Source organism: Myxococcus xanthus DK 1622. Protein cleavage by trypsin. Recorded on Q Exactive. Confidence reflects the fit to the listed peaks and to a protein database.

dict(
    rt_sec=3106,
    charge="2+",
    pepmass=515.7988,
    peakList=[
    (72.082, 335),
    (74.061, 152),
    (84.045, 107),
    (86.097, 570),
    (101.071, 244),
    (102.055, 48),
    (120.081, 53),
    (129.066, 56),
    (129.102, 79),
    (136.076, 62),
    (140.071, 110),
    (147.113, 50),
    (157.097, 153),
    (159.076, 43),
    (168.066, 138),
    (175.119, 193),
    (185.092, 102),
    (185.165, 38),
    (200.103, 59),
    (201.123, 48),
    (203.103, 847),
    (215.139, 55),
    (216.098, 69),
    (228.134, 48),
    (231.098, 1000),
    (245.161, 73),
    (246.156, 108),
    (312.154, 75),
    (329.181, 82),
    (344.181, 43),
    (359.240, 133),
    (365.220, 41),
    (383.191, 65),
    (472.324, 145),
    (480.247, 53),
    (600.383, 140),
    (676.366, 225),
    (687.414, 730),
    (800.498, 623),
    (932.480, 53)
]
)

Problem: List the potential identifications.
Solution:
1. TEISQILAR (high)

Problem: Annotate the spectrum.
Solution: 74.061 -> a1; 84.045 -> imm. E-H2O; 86.097 -> imm. L/I; 101.071 -> imm. Q; 102.055 -> imm. E; 175.119 -> y1; 201.123 -> internal IS; 203.103 -> a2; 216.098 -> internal SQ; 231.098 -> b2; 246.156 -> y2; 329.181 -> internal ISQ; 344.181 -> b3; 359.240 -> y3; 472.324 -> y4; 600.383 -> y5; 687.414 -> y6; 800.498 -> y7

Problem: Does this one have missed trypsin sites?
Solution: The peptide contains none.

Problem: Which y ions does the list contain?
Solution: y1, y2, y3, y4, y5, y6 and y7.